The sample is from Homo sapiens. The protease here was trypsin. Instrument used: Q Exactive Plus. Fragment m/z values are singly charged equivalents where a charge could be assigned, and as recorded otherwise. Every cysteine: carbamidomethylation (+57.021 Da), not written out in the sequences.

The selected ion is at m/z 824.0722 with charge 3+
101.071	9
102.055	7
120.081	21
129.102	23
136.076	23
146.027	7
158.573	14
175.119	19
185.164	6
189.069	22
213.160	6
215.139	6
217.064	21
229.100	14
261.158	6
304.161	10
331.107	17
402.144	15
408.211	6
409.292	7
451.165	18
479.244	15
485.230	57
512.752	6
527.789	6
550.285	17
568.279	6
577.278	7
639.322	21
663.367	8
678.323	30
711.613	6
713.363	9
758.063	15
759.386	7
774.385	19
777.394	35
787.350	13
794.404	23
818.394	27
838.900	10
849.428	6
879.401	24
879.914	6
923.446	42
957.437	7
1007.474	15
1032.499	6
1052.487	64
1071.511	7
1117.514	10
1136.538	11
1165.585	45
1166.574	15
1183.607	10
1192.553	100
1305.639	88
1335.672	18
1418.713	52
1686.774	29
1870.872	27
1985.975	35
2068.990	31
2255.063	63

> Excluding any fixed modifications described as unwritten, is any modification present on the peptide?
No, nothing to report.

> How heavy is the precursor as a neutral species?
Neutral mass: 2469.195 Da; formula: (m/z − 1.00728) × 3.

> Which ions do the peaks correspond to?
y4+ = 408.211 | y5+ +A = 479.244 | y6+ +A = 550.285 | y7+ +L = 663.367 | y8+ +M = 794.404 | y9+ +E = 923.446 | y10+ +E = 1052.487 | y11+ +L = 1165.585 | y13+ +GL = 1335.672 | y20+ = 1985.975 | b4+ = 485.230 | b10+ = 1007.474 | b11++ +Q = 568.279 | b12+ +G = 1192.553 | b13+ +L = 1305.639 | b14+ +L = 1418.713 | b15++ +E = 774.385 | b16++ +E = 838.900 | y1-H2O+ = 129.102 | y8-NH3+ = 777.394 | b11-H2O+ = 1117.514 | precursor-NH3+++ = 818.394 | Imm-Q = 101.071 | Imm-E = 102.055

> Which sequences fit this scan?
CPARPPPSGSQGLLEEMLAASSSK - 0.99

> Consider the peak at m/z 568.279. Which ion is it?
At m/z 568.279: b11++, corresponding to the first 11 residues (CPARPPPSGSQ), charge 2+.

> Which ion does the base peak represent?
The peak at m/z 1192.553 is assigned to b12+, which represents the first 12 residues (CPARPPPSGSQG), charge 1+.

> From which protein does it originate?
182 kDa tankyrase-1-binding protein (TNKS1BP1, Q9C0C2), residues 1443 to 1466.